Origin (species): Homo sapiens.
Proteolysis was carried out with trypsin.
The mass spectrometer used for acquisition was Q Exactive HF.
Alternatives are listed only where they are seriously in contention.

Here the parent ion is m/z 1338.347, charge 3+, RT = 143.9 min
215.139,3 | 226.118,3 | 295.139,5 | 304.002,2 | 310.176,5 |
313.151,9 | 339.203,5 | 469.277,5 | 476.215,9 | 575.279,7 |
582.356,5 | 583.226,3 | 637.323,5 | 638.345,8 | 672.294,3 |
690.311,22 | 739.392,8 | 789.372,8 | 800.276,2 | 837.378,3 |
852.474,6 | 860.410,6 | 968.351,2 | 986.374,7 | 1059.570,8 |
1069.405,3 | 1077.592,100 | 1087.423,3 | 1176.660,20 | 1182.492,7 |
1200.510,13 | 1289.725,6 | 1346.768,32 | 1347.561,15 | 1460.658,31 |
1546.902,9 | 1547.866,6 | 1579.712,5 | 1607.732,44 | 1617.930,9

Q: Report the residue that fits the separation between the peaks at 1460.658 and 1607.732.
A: The spacing of 147.074 matches phenylalanine (F), whose residue mass is 147.068.

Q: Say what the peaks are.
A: internal-TL at 215.14 | internal-PQ at 226.12 | internal-PSQ-H2O at 295.14 | y2 at 310.18 | internal-PSQ at 313.15 | internal-PQL at 339.20 | internal-PSQY at 476.22 | internal-PSQYV at 575.28 | b5 at 583.23 | y6 at 638.35 | y7 at 739.39 | b7 at 800.28 | y8 at 852.47 | b9-H2O at 968.35 | b9 at 986.37 | y10-H2O at 1059.57 | b10-H2O at 1069.41 | y10 at 1077.59 | b10 at 1087.42 | y11 at 1176.66 | b11-H2O at 1182.49 | b11 at 1200.51 | y12 at 1289.73 | y13 at 1346.77 | b12 at 1347.56 | b13 at 1460.66 | y15 at 1546.90 | b14 at 1607.73 | y16 at 1617.93

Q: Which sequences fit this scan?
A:
* DC[Carbamidomethyl]VAHGC[Carbamidomethyl]SVTLFLFPSQYVDVASLGLVPQLTGGTLYK | 99%

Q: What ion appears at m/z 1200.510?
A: The ion b11 gives the peak at m/z 1200.510; it corresponds to the first 11 residues (DCVAHGCSVTL), charge 1+.